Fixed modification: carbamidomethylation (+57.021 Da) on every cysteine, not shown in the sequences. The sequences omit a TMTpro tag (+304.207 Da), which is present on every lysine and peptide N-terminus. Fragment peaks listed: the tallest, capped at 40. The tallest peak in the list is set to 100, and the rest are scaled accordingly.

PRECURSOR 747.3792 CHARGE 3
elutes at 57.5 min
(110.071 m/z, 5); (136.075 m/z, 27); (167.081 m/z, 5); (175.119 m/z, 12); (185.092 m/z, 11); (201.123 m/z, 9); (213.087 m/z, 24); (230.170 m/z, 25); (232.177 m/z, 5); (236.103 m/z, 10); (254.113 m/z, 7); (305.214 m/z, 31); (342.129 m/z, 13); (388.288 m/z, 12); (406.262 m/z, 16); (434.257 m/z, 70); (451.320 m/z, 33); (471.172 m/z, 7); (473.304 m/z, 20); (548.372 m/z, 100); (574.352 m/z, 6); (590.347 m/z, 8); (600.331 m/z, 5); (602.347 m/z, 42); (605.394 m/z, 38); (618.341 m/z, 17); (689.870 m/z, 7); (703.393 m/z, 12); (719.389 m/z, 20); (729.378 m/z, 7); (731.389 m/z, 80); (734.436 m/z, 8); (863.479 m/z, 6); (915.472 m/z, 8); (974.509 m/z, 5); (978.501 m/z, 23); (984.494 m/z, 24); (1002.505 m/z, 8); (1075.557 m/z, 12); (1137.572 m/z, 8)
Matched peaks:
* 451.320 = y1 +K
* 548.372 = y2 +P
* 605.394 = y3 +G
* 734.436 = y4 +E
* 863.479 = y5 +E
* 978.501 = y6 +D
* 1075.557 = y7 +P
* 473.304 = b2 +PA
* 602.347 = b3 +E
* 731.389 = b4 +E
* 915.472 = b6 +PS
* 1002.505 = b7 +S
* 984.494 = b7-H2O
* 574.352 = a3
* 703.393 = a4
* 974.509 = a7
* 167.081 = int(PS-H2O)
* 185.092 = int(PS)
* 213.087 = int(PD)
* 342.129 = int(PDE)
* 471.172 = int(PDEE)
* 136.075 = immonium Y
* 305.214 = cleaved tag
Candidates: {"PAEEPSSYPDEEGPK": "very strong, 99%"}
Modifications: only the fixed ones; Theoretical neutral mass: 2239.1142 Da; Precursor error: +0.7 ppm; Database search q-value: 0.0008; Source protein: Procollagen galactosyltransferase 1 (Colgalt1, Q8K297); Position in protein: 114-128; Taxon: Mus musculus; Order not shown by the fragments: P1-A2, P5-S6

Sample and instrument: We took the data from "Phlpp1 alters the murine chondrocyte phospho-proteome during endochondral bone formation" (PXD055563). Sampled organism(s): Mus musculus. The sample: material: chondrocytes; extract: total protein (unenriched); fraction: 09. Digestion enzyme: trypsin. Instrument | Orbitrap Fusion Lumos.